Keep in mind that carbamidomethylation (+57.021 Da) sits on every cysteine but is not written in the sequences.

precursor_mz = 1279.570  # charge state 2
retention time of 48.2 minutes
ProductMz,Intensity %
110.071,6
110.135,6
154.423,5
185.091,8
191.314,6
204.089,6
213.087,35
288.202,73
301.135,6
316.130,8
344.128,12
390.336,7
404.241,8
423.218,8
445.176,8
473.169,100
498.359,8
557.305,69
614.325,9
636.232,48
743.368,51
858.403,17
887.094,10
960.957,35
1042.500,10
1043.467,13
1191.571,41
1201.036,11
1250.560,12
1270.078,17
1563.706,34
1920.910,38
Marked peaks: 110.071 = H immonium | 288.202 = y2 | 557.305 = y5 | 743.368 = y7 | 858.403 = y8 | 960.957 = y18^2 | 1042.500 = y19^2 | 1191.571 = y11 | 1201.036 = y22^2 | 1563.706 = y15 | 1920.910 = y18
Sequence: (+42.01)-DGMEYPFIGEGEPHVDGEPGDLR
Confidence: 90%
Modified residues: acetylation on the N-terminus | Elemental formula: C111H160N28O40S | Calculated mass: 2557.1067 Da | Intensity explained: 53% | Backbone bonds with an ion: 9 of 22 | Protein: DnaJ homolog subfamily B member 11 (DNAJB11, Q9UBS4) | Position in protein: 218-240 | Measured neutral mass: 2557.125 Da

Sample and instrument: Organism: Homo sapiens. The protein sample was treated with trypsin for digestion. Fragmentation = HCD.